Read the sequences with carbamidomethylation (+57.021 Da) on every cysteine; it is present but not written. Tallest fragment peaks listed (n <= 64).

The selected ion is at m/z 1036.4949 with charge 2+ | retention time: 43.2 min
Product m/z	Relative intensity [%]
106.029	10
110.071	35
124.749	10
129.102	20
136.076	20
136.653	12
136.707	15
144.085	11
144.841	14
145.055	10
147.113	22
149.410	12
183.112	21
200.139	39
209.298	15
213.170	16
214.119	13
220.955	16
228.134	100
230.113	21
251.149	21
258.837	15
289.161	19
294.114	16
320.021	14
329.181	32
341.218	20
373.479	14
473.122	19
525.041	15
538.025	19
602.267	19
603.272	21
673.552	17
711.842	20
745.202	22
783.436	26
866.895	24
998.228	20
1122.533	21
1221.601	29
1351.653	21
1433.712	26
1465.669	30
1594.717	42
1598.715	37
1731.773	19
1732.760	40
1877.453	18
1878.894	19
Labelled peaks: 289.161 -> y2 +NR, 1122.533 -> y8, 1221.601 -> y9 +V, 1465.669 -> y11 +DE, 1594.717 -> y12 +E, 1731.773 -> y13 +H, 228.134 -> b2 +NI, 341.218 -> b3 +I, 602.267 -> y4-H2O, 200.139 -> a2, 110.071 -> H immonium
Peptide: NIIHEDEVNQFLW[Oxidation]ENR (very low, 35%); else other (medium, 65%)
Measured neutral mass: 2070.975 Da

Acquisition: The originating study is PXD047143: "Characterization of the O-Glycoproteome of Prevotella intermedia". Biological source: Prevotella intermedia ATCC 25611 = DSM 20706. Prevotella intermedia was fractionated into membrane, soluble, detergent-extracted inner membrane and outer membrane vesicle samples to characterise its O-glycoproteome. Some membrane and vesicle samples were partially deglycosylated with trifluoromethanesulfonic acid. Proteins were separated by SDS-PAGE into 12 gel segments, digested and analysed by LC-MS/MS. The protease here was trypsin. Which instrument? Orbitrap Fusion Lumos.